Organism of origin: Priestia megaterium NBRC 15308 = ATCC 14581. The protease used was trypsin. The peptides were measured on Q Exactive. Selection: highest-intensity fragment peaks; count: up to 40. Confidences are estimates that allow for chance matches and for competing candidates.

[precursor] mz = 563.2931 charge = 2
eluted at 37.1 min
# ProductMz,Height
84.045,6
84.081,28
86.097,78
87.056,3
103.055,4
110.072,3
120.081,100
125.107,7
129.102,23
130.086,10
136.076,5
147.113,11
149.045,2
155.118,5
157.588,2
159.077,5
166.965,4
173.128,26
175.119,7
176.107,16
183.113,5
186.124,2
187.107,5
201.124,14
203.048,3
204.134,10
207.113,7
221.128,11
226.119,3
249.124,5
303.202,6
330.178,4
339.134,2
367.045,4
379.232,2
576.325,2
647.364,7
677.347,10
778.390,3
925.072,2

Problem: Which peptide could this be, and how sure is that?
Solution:
#1 LSFTGSTEVGK (confidence 0.99)

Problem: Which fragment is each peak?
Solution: 84.045 (Imm-E-H2O) | 84.081 (Imm-K-NH3) | 86.097 (Imm-L/I) | 120.081 (Imm-F) | 129.102 (y1-H2O+) | 130.086 (y1-NH3+) | 147.113 (y1+) | 159.077 (internal TG) | 173.128 (a2+) | 183.113 (b2-H2O+) | 186.124 (y2-H2O+) | 187.107 (y2-NH3+) | 201.124 (b2+) | 204.134 (y2+) | 221.128 (internal FT-CO) | 249.124 (internal FT) | 303.202 (y3+) | 330.178 (b3-H2O+) | 677.347 (y7+) | 778.390 (y8+)

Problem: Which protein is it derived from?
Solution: Aldehyde dehydrogenase (BG04_995, A0A0B6AXH8), residues 220 to 230.

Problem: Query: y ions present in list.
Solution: y1, y2, y3, y7 and y8.